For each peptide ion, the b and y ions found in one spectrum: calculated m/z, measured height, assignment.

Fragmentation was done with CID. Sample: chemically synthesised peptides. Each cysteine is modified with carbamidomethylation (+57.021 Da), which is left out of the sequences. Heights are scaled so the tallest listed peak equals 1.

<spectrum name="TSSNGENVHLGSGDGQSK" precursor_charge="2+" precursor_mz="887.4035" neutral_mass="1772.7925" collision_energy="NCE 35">
<mz>362.203 419.225 424.709 447.183 493.239 534.252 576.226 591.273 592.271 599.794 664.315 678.305 690.269 692.826 735.327 749.848 770.835 789.337 793.364 814.351 836.880 848.411 926.396 985.470 1039.480 1084.538 1096.502 1183.534 1198.581 1240.555 1327.624 1355.582 1384.645 1412.604 1540.662</mz>
<ab>0.02 0.36 0.03 0.01 0.02 0.05 0.04 0.14 0.03 0.02 0.01 0.20 0.04 0.19 1.00 0.16 0.16 0.16 0.35 0.12 0.08 0.62 0.37 1.00 0.57 0.22 0.12 0.14 0.31 0.03 0.02 0.42 0.14 0.02 0.09</ab>
<label>"y3" "y4" "y9++" "b5" "y10++" "y5" "b6" "y6" "b12++" "y12++" "y13++" "y7" "b7" "y14++" "y8" "y15++" "b16++" "b8" "y16++" "b17++" "y17++" "y9" "b9" "y10" "b10" "y11" "b11" "b12" "y12" "b13" "y13" "b14" "y14" "b15" "b16"</label>
</spectrum>

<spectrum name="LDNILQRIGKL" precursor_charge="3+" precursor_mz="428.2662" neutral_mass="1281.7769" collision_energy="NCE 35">
<mz>229.118 293.705 317.218 343.161 357.735 414.277 456.245 470.819 512.301 527.840 569.329 576.348 585.354 586.404 697.388 714.462 827.546</mz>
<ab>0.15 0.05 0.02 0.07 0.09 0.33 0.04 0.11 0.01 1.00 0.02 0.13 0.64 0.50 0.01 0.02 0.02</ab>
<label>"b2" "y5++" "y3" "b3" "y6++" "y7++" "b4" "y8++" "b9++" "y9++" "b5" "b10++" "y10++" "y5" "b6" "y6" "y7"</label>
</spectrum>

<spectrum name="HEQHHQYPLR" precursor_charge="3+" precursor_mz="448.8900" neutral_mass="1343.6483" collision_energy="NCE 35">
<mz>175.119 193.132 266.617 267.109 288.203 335.146 338.692 385.256 395.167 399.176 407.222 475.751 480.707 529.234 532.226 539.781 548.319 585.776 604.302 669.285 676.378 813.437</mz>
<ab>0.17 0.02 0.08 0.17 0.02 0.27 0.04 0.35 0.10 0.69 1.00 0.17 0.12 0.04 0.65 0.21 0.52 0.23 0.31 0.10 0.38 0.06</ab>
<label>"y1" "y3++" "b4++" "b2" "y2" "b5++" "y5++" "y3" "b3" "b6++" "y6++" "y7++" "b7++" "b8++" "b4" "y8++" "y4" "b9++" "y9++" "b5" "y5" "y6"</label>
</spectrum>

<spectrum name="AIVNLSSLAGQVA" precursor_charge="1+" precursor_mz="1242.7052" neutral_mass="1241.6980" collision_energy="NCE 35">
<mz>685.388 798.472 869.509 926.531 1054.589 1153.658</mz>
<ab>0.01 0.05 0.13 0.05 0.30 1.00</ab>
<label>"b7" "b8" "b9" "b10" "b11" "b12"</label>
</spectrum>

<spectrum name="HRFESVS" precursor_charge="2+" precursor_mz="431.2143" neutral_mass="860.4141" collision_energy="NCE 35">
<mz>205.118 285.643 292.150 294.167 329.159 378.693 568.261 570.278 657.310 724.362 756.379</mz>
<ab>0.03 0.03 0.02 0.06 0.15 1.00 0.02 0.08 0.12 0.02 0.11</ab>
<label>"y2" "b4++" "y3" "b2" "b5++" "b6++" "y5" "b4" "b5" "y6" "b6"</label>
</spectrum>

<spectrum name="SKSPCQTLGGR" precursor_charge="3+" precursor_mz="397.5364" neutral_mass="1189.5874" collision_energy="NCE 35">
<mz>175.119 200.613 201.627 216.134 232.140 252.150 280.628 289.162 303.166 316.180 344.658 402.246 444.721 451.724 480.234 488.237 503.294 508.745 552.285 560.250 631.352 688.308 789.356</mz>
<ab>0.03 0.03 0.06 0.34 0.03 0.11 0.14 1.00 0.06 0.11 0.23 0.26 0.11 0.69 0.17 0.97 0.34 0.14 0.09 0.11 0.09 0.06 0.03</ab>
<label>"y1" "b4++" "y4++" "b2" "y2" "y5++" "b5++" "y3" "b3" "y6++" "b6++" "y4" "y8++" "b8++" "b9++" "y9++" "y5" "b10++" "y10++" "b5" "y6" "b6" "b7"</label>
</spectrum>

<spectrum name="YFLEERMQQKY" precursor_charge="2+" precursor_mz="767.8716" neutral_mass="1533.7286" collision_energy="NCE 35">
<mz>310.176 311.139 424.223 438.235 491.742 549.258 553.266 556.264 566.293 612.806 613.287 677.335 682.308 686.340 697.334 838.409 853.435 969.450 982.477 1097.508 1111.520 1224.604 1225.567 1353.662</mz>
<ab>0.19 0.37 0.10 0.05 0.04 0.08 0.07 0.06 0.03 0.31 0.19 0.15 0.05 0.76 0.07 0.21 0.28 0.26 0.32 0.71 0.25 0.25 1.00 0.02</ab>
<label>"y2" "b2" "b3" "y3" "y7++" "b8++" "b4" "y8++" "y4" "y9++" "b9++" "b10++" "b5" "y10++" "y5" "b6" "y6" "b7" "y7" "b8" "y8" "y9" "b9" "b10"</label>
</spectrum>

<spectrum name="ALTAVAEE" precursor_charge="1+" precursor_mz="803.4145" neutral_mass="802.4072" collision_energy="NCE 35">
<mz>286.176 348.140 357.213 447.209 456.282 518.246 527.319 619.293 656.361</mz>
<ab>0.03 0.02 0.11 0.09 0.60 0.07 0.58 0.19 1.00</ab>
<label>"b3" "y3" "b4" "y4" "b5" "y5" "b6" "y6" "b7"</label>
</spectrum>